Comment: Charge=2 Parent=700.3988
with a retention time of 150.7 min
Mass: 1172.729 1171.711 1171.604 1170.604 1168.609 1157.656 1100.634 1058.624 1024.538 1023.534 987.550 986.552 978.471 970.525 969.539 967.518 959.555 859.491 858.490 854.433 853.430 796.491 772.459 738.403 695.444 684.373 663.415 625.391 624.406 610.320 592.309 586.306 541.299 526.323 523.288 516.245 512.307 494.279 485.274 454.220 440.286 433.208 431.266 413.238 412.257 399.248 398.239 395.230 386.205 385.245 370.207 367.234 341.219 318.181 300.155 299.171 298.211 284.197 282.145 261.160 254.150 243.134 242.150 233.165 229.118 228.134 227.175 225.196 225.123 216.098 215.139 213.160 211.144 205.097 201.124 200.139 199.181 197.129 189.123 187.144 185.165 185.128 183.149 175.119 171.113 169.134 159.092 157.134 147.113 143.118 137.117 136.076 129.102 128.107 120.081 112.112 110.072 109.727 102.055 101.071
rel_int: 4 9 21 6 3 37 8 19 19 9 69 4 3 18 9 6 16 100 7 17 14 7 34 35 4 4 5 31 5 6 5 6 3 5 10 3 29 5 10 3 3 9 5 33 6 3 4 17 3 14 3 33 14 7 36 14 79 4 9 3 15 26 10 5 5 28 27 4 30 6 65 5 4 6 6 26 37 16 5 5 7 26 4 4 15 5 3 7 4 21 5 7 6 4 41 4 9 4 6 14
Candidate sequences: {"ELGLQSFIVDLR(+10.01)": "confident, 99%"}
Modified residues: a heavy SILAC label on R12; Formula: C57[13C]6H104N12[15N]4O19; Precursor error: +6.0 ppm; Intensity explained: 62%; Bonds covered: 10 of 11; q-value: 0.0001; Protein: LD47413p (CG6316, Q8SZY9); Protein positions: 142-153; Protein's organism: Drosophila melanogaster; Neutral mass: 1398.783 Da; Order taken from the database: E1-L2
Peak annotations:
859.491: y7+
298.211: y2+
987.550: b9+
215.139: a2+
120.081: imm. F
1157.656: y10+
300.155: b3+
772.459: y6+
413.238: b4+
625.391: y5+
225.123: b2-H2O+
512.307: y4+
243.134: b2+
185.128: y1+
143.118: internal LG-CO
970.525: b9-NH3+
395.230: b4-H2O+
959.555: a9+
171.113: internal LG
385.245: a4+
299.171: internal GLQ
101.071: imm. Q
485.274: y8-H2O++
242.150: internal LQ
523.288: b5-H2O+
969.539: b9-H2O+
282.145: b3-H2O+
1100.634: y9+
185.165: internal IV-CO
610.320: b6-H2O+
412.257: internal LGLQ
102.055: a1+
216.098: internal QS
201.124: internal DL-CO
229.118: internal DL
233.165: internal FI-CO
494.279: y8++
213.160: internal IV
284.197: internal LGL
261.160: internal FI
541.299: b5+
386.205: internal GLQS

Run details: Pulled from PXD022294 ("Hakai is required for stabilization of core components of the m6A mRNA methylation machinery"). Sample species: Drosophila melanogaster. Experimental condition: strain: S2R+; material: cells; silac mix: Hakai knockdown (heavy) vs lacZ control knockdown (light), forward. Protease used: trypsin. Fragmentation was carried out by HCD, with Q Exactive Plus as the instrument.